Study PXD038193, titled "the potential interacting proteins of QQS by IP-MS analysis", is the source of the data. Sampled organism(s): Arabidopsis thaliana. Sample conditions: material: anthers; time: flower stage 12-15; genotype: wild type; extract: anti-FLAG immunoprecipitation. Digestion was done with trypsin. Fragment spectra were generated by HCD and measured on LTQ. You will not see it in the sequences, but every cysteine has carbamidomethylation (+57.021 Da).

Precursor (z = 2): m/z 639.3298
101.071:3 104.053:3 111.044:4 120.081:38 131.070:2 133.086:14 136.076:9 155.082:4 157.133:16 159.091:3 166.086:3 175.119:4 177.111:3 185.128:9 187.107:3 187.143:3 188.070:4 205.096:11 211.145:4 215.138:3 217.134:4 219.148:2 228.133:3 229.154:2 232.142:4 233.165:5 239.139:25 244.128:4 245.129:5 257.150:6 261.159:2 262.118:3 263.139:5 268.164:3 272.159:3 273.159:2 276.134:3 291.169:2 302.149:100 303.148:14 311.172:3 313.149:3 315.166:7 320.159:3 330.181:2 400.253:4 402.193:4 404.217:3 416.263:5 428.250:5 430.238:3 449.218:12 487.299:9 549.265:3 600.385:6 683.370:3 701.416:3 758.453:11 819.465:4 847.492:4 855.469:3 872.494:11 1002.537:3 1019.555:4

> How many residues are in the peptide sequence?
12 amino acid residues.

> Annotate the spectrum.
y1 205.096, y2 302.149, y3 449.218, b2 185.128, b3 272.159, b5 428.250, b4-H2O 311.172, b8-H2O 683.370, a2 157.133, a5 400.253, int(VS) 187.107, int(FP-CO) 217.134, int(VQ) 228.133, int(SGV) 244.128, int(FP) 245.129, int(QF) 276.134, int(SVQ) 315.166, Q immonium 101.071, F immonium 120.081, W immonium 159.091

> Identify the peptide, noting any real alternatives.
ALSGVSSVQFPW, 99%